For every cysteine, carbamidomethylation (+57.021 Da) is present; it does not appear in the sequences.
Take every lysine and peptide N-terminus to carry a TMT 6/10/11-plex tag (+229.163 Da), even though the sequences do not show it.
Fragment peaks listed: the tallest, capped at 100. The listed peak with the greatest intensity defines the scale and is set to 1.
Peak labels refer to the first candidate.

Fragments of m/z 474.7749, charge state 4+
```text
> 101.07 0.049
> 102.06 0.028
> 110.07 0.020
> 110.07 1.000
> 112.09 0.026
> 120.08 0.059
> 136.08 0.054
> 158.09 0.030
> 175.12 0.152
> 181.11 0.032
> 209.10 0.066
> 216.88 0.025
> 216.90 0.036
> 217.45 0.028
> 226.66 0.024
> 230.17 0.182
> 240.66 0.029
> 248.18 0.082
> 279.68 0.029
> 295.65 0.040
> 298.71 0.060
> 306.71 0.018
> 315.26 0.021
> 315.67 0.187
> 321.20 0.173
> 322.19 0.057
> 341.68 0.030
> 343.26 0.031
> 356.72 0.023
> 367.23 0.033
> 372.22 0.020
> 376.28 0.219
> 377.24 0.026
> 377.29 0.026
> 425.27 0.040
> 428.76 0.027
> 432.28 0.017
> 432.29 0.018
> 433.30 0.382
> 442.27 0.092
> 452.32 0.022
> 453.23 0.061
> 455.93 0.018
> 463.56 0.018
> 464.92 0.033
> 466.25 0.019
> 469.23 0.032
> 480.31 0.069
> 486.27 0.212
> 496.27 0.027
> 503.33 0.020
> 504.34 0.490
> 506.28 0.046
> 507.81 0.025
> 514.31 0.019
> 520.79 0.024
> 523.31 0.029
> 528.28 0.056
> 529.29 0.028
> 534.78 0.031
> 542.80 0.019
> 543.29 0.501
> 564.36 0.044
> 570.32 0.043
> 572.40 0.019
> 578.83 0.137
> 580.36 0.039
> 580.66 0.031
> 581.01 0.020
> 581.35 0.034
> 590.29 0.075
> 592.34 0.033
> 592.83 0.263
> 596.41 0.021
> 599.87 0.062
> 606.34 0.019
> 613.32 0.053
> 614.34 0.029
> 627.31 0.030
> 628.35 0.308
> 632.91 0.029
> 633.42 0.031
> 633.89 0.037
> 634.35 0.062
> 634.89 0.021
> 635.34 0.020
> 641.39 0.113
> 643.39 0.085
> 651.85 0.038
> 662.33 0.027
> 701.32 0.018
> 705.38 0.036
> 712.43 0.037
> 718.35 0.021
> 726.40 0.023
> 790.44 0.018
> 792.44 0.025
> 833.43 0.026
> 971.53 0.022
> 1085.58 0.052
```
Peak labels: imm. H 110.07, b7 2+ 543.29, y3 504.34, y2 433.30, b9 2+ 628.35, b8 2+ 592.83, y1 376.28, b6 2+ 486.27, b3 2+ 315.67, whole tag 230.17, y4 2+ 321.20, y4 641.39, int. AH 209.10, b7 1085.58, y5 712.43, b10 3+ 464.92, int. AH-CO 181.11, b7-NH3 2+ 534.78, imm. E 102.06, b5 2+ 428.76, imm. R-NH3 112.09, y8 2+ 520.79, b4-NH3 726.40, y5 2+ 356.72, b6 971.53, b4 2+ 372.22
Shortlist:
1. REDLLN[Deamidated]NVAHAGK [98%]
Calculated mass: 1895.0631 Da
Precursor mass error: +3.9 ppm
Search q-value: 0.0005
Protein match: 4-aminobutyrate aminotransferase, mitochondrial (Abat, P50554)
Neutral mass: 1895.070 Da

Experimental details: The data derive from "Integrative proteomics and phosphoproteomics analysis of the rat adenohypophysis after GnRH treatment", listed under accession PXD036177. Species sampled: Rattus norvegicus. Recorded for this sample: material: adenohypophysis; multiplexed conditions: negative control and GnRH (gonadorelin) treated. The digesting enzyme was trypsin. MS/MS on Q Exactive HF, fragmentation by HCD.